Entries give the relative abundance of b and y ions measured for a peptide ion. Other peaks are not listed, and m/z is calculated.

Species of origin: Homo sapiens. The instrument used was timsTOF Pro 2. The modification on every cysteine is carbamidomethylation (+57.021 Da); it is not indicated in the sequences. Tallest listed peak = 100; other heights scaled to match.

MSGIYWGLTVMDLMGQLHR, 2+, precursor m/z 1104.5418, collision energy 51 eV
276.101 36 b3
389.185 84 b4
425.262 19 y3
552.249 18 b5
610.342 52 y5
738.328 81 b6
741.382 100 y6
795.349 43 b7
854.466 33 y7
969.493 15 y8
1100.534 55 y9
1199.602 37 y10
1300.650 45 y11
1354.617 43 b12
1470.756 70 y13
1656.835 78 y14

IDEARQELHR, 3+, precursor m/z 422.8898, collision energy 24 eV
312.178 12 y2
425.262 39 y3
455.254 32 y7^2+
519.776 38 y8^2+
577.289 100 y9^2+
682.363 35 y5
842.400 22 b7

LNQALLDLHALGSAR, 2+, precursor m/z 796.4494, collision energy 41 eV
228.134 57 b2
356.193 42 b3
390.210 88 y4
427.230 89 b4
503.294 47 y5
540.314 62 b5
574.331 66 y6
653.398 47 b6
711.390 100 y7
768.425 10 b7
824.474 94 y8
881.509 9 b8
939.501 58 y9
1018.568 66 b9
1052.585 50 y10
1089.605 20 b10
1165.669 53 y11
1202.689 10 b11
1236.706 29 y12
1346.743 20 b13
1364.765 34 y13

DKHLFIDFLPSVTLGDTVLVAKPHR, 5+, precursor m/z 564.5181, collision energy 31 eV
377.716 61 b6^2+
409.231 52 y3
565.306 50 b9^2+
608.363 52 y5
707.431 26 y6
754.425 100 b6
820.515 50 y7
919.584 22 y8
1129.604 87 b9

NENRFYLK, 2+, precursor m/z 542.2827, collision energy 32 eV
260.197 11 y2
423.260 18 y3
514.237 33 b4
570.329 21 y4
661.305 100 b5
824.369 82 b6
840.473 8 y6
937.453 38 b7
969.515 9 y7

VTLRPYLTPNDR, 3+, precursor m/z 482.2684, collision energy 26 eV
251.124 12 y4^2+
365.716 12 b6^2+
404.189 20 y3
422.258 34 b7^2+
470.309 26 b4
488.248 17 y8^2+
501.242 100 y4
566.299 39 y9^2+
602.289 68 y5
622.841 62 y10^2+
673.365 97 y11^2+
715.373 5 y6
730.425 100 b6
843.509 18 b7
878.437 14 y7
944.556 26 b8
975.489 11 y8

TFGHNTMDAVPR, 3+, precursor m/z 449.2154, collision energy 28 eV
272.172 39 y2
279.127 31 b5^2+
371.240 21 y3
395.171 79 b7^2+
442.277 75 y4
443.204 23 b4
520.751 73 y9^2+
557.247 40 b5
557.304 100 y5
688.345 26 y6
789.392 77 y7
903.435 13 y8

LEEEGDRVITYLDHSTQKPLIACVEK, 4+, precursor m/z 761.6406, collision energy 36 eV
243.134 71 b2
372.177 45 b3
465.260 69 y8^2+
529.307 58 y9^2+
535.254 60 y4
606.292 61 y5
687.376 59 y12^2+
719.376 60 y6
755.906 13 y13^2+
813.419 84 y14^2+
832.460 12 y7
869.961 59 y15^2+
879.421 74 b15^2+
928.437 100 b8
929.512 13 y8
993.974 25 b17^2+
1002.017 61 y17^2+
1057.607 13 y9
1058.021 78 b18^2+
1142.569 52 b10
1286.714 67 y11
1533.743 27 b13

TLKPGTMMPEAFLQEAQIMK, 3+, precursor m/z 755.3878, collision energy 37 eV
497.308 32 b5
519.296 88 y4
554.297 83 y9^2+
590.333 42 y5
598.356 37 b6
652.823 51 b12^2+
654.337 37 y11^2+
702.863 15 y12^2+
719.376 82 y6
729.396 78 b7
768.383 34 y13^2+
847.434 89 y7
860.437 22 b8
873.434 100 b16^2+
884.428 89 y15^2+
957.490 86 b9
960.518 75 y8
1107.587 83 y9
1157.569 38 b11
1404.719 35 y12

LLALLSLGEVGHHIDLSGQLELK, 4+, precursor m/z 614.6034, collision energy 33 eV
298.213 82 b3
411.297 55 b4
502.324 31 y4
774.436 82 y7
866.455 100 y16^2+
1002.547 23 y9

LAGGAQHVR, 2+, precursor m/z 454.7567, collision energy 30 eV
411.246 48 y3
539.305 36 y4
610.342 20 y5
667.363 57 y6
724.385 89 y7
795.422 100 y8

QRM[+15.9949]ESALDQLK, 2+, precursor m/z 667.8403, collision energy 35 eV
388.255 39 y3
432.202 52 b3
503.282 59 y4
561.245 28 b4
648.277 33 b5
687.404 67 y6
719.314 20 b6
832.398 13 b7
947.425 100 b8
1050.514 13 y9
1075.484 15 b9
1188.568 16 b10